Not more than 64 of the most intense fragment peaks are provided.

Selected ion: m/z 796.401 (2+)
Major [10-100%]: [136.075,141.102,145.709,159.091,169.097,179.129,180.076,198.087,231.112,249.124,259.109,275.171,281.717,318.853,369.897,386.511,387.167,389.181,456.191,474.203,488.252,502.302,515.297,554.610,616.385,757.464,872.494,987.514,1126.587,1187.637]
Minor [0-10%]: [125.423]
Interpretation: EFQSLDDAALNIQK
Confidence: strong, 90%
Molecular formula: C69H110N18O25
Calculated mass: 1590.7890 Da
Cleavages seen: 6 of 13
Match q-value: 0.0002
Source protein: TBC1 domain family member 25 (LOC113493306, A0A7E5VFD6)
Observed mass: 1590.787 Da
Residues the ladder does not order: E1-Q3, S4-L5, A8-L10, N11-I12, Q13-K14
Fragment ions: 275.171 y2 +QK, 502.302 y4 +NI, 757.464 y7 +AAL, 872.494 y8 +D, 987.514 y9 +D, 1187.637 y11 +SL, 259.109 b2-H2O, 387.167 b3-H2O, 474.203 b4-H2O, 249.124 a2

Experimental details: Species listed for the study: Spodoptera frugiperda and Trichoplusia ni. Experimental condition: strain: High Five; material: cells; extract: tryptic peptides, high pH reversed-phase prefractionated; method: MaxQuant Andromeda peak list, HCD FTMS. Proteins were cut into peptides with trypsin. Note that fragments of known charge are reported as if singly charged.